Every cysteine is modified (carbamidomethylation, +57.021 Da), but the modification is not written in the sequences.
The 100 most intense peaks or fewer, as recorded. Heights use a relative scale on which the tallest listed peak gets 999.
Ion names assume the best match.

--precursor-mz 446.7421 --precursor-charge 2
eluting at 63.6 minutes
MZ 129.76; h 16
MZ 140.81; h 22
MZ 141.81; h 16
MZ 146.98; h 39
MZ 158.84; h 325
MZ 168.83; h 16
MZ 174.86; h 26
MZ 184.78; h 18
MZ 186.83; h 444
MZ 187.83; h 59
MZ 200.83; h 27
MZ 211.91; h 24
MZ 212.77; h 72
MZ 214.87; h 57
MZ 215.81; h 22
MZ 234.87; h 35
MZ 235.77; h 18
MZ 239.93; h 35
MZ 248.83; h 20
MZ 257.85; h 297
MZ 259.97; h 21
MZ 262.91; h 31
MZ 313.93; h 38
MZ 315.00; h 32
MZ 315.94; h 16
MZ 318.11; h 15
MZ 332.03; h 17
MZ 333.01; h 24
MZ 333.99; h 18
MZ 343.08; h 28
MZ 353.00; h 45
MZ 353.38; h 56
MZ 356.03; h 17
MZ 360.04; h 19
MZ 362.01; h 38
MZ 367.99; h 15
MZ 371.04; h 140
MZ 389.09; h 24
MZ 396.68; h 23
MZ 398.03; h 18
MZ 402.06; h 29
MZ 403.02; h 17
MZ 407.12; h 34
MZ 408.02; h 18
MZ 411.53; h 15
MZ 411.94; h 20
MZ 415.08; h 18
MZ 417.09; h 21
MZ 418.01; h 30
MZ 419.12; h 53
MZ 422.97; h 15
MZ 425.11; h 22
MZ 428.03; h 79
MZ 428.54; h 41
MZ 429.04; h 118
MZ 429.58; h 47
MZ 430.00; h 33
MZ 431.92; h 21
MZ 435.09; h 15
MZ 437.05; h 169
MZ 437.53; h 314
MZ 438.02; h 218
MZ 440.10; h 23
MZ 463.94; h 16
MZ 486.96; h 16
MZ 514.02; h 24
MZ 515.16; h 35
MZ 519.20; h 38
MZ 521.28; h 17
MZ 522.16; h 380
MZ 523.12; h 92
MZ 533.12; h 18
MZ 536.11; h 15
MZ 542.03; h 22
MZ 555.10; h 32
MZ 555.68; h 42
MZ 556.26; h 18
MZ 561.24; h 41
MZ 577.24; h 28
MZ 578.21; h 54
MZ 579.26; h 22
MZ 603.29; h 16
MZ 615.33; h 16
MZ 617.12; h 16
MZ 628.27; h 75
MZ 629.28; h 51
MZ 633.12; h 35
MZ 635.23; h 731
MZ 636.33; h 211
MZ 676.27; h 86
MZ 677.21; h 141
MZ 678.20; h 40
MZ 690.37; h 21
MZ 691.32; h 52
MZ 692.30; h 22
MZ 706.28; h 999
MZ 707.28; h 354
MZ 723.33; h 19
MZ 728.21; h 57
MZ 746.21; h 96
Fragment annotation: 146.98 (y1), 259.97 (y2), 407.12 (y3), 522.16 (y4), 635.23 (y5), 706.28 (y6), 186.83 (b2), 257.85 (b3), 371.04 (b4), 633.12 (b6), 746.21 (b7), 239.93 (b3-H2O), 353.00 (b4-H2O), 728.21 (b7-H2O), 158.84 (a2), 437.53 (p-H2O++), 523.12 (y4 isotope), 636.33 (y5 isotope), 707.28 (y6 isotope)
Assignment: DAALDFIK
Chance of being right: 0.99
Mods: none | Elemental formula: C41H65N9O13 | Theoretical neutral mass: 891.4702 Da | Explained intensity: 62% | Cleavages seen: 6 of 7 | Neutral mass: 891.470 Da | Stretches of unproven order: D1-A2

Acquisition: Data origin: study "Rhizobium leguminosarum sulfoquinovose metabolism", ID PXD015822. The sample analysed here came from Rhizobium cf. leguminosarum. The sample: material: whole cell lysate; treatment: sulfoquinovose. Cleaved with trypsin. Fragmentation: CID; instrument: LTQ Orbitrap Elite. Fragment masses are of low resolution, good to about 0.5 m/z.